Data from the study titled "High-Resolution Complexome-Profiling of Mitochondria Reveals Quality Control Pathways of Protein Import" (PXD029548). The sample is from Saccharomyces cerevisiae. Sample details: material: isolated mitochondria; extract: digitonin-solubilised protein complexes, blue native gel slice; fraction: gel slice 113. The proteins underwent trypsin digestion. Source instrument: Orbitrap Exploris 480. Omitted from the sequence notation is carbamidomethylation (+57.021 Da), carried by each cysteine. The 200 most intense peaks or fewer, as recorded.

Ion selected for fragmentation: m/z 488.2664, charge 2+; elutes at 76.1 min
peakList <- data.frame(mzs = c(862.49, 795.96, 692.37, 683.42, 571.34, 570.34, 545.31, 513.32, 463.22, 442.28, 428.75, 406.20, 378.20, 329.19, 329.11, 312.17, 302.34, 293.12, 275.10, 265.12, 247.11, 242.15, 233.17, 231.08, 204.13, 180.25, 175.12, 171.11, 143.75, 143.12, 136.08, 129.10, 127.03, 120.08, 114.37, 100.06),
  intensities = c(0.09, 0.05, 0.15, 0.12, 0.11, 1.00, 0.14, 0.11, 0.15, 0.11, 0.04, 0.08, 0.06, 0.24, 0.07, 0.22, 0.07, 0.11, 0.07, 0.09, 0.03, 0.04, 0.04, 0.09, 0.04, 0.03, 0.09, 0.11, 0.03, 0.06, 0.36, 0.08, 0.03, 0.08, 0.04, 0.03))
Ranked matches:
- [+27.9949]-TYIGALPGR 90%
Mods: formylation on the N-terminus; Elemental formula: C44H70N12O13; Share of listed intensity explained: 74%; Bond coverage: 6 of 8; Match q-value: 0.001; Protein: Lon protease homolog, mitochondrial (PIM1, P36775); Species: Saccharomyces cerevisiae; Measured neutral mass: 974.518 Da
Identified fragments: [(136.08, "imm. Y"), (143.12, "internal IG-CO"), (171.11, "internal IG"), (175.12, "y1"), (242.15, "internal IGA"), (265.12, "a2"), (275.10, "b2-H2O"), (293.12, "b2"), (312.17, "y3-NH3"), (329.19, "y3"), (378.20, "a3"), (406.20, "b3"), (442.28, "y4"), (463.22, "b4"), (513.32, "y5"), (570.34, "y6"), (571.34, "y6 13C"), (683.42, "y7")]